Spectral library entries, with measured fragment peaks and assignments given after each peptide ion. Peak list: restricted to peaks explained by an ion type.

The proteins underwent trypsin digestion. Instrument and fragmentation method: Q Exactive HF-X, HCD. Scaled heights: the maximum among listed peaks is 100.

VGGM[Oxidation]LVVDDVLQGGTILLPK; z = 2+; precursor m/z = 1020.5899
ion at 129.104, 21 "a2" | ion at 130.088, 10 "y1-NH3" | ion at 147.115, 25 "y1" | ion at 213.163, 11 "internal LV" | ion at 214.122, 11 "b3" | ion at 215.143, 13 "internal TI" | ion at 227.179, 11 "internal IL" | ion at 244.169, 100 "y2" | ion at 262.089, 20 "internal GGM[Oxidation]" | ion at 357.256, 30 "y3" |
ion at 361.159, 40 "b4" | ion at 375.172, 24 "internal GGM[Oxidation]L" | ion at 410.246, 30 "b5-CH4SO" | ion at 446.248, 37 "a5" | ion at 470.341, 12 "y4" | ion at 474.243, 85 "b5" | ion at 509.314, 37 "b6-CH4SO" | ion at 573.315, 80 "b6" | ion at 672.384, 20 "b7" | ion at 798.519, 38 "y8" |
ion at 926.583, 27 "y9" | ion at 1001.507, 18 "b10" | ion at 1002.504, 19 "b10 iso1" | ion at 1039.673, 30 "y10" | ion at 1138.735, 14 "y11" | ion at 1253.769, 11 "y12" | ion at 1368.792, 57 "y13" | ion at 1467.859, 83 "y14"
Certainty: near certain, 99%

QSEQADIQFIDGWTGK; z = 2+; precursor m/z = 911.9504
ion at 101.073, 32 "a1" | ion at 102.057, 27 "Imm-E" | ion at 120.083, 29 "Imm-F" | ion at 129.104, 86 "y1-H2O" | ion at 147.115, 29 "y1" | ion at 159.094, 36 "Imm-W" | ion at 187.074, 25 "internal AD" | ion at 198.090, 32 "b2-H2O" | ion at 199.074, 27 "b2-NH3" | ion at 204.137, 49 "y2" |
ion at 216.100, 49 "b2" | ion at 305.186, 84 "y3" | ion at 327.133, 32 "b3-H2O" | ion at 328.118, 32 "b3-NH3" | ion at 345.144, 70 "b3" | ion at 357.181, 31 "internal DIQ" | ion at 456.178, 66 "b4-NH3" | ion at 527.216, 62 "b5-NH3" | ion at 548.291, 90 "y5" | ion at 641.260, 25 "b6-H2O" |
ion at 642.246, 62 "b6-NH3" | ion at 663.319, 86 "y6" | ion at 902.941, 100 "precursor-H2O(2+)" | ion at 923.477, 99 "y8" | ion at 1034.507, 50 "y9-NH3" | ion at 1051.540, 67 "y9" | ion at 1164.622, 55 "y10" | ion at 1279.648, 66 "y11" | ion at 1350.691, 52 "y12"
Certainty: near certain, 99%

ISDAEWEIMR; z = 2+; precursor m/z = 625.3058
ion at 159.094, 10 "Imm-W" | ion at 173.131, 51 "a2" | ion at 175.121, 27 "y1" | ion at 201.126, 37 "b2" | ion at 274.106, 12 "internal SDA" | ion at 298.145, 12 "b3-H2O" | ion at 306.164, 13 "y2" | ion at 316.155, 22 "b3" | ion at 387.193, 8 "b4" | ion at 403.151, 11 "internal SDAE" |
ion at 419.249, 21 "y3" | ion at 548.294, 35 "y4" | ion at 863.418, 45 "y6" | ion at 934.456, 44 "y7" | ion at 1049.485, 79 "y8" | ion at 1118.503, 12 "y9-H2O" | ion at 1136.519, 100 "y9"
Certainty: near certain, 99%

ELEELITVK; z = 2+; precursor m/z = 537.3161
ion at 102.057, 44 "a1" | ion at 129.104, 23 "y1-H2O" | ion at 130.088, 21 "y1-NH3" | ion at 147.115, 45 "y1" | ion at 215.142, 100 "a2" | ion at 225.126, 37 "b2-H2O" | ion at 243.137, 26 "b2" | ion at 246.184, 23 "y2" | ion at 347.233, 83 "y3" | ion at 354.170, 35 "b3-H2O" |
ion at 372.181, 12 "b3" | ion at 460.319, 44 "y4" | ion at 483.215, 26 "b4-H2O" | ion at 684.439, 10 "y6-H2O" | ion at 702.448, 58 "y6" | ion at 813.484, 23 "y7-H2O" | ion at 831.493, 66 "y7"
Certainty: near certain, 99%

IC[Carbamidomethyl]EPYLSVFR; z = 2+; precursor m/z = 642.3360
ion at 102.057, 9 "Imm-E" | ion at 120.083, 32 "Imm-F" | ion at 133.046, 3 "Imm-C(cam)" | ion at 136.078, 7 "Imm-Y" | ion at 175.121, 6 "y1" | ion at 246.130, 10 "a2" | ion at 262.091, 9 "internal C[Carbamidomethyl]E-CO" | ion at 274.126, 38 "b2" | ion at 290.084, 18 "internal C[Carbamidomethyl]E" | ion at 322.194, 3 "y2" |
ion at 403.170, 11 "b3" | ion at 441.255, 14 "y7(2+)" | ion at 508.294, 15 "y4" | ion at 576.791, 3 "y9-H2O(2+)" | ion at 621.380, 9 "y5" | ion at 784.450, 7 "y6" | ion at 881.499, 100 "y7" | ion at 992.535, 5 "y8-H2O" | ion at 1010.544, 43 "y8" | ion at 1170.573, 9 "y9"
Certainty: near certain, 99%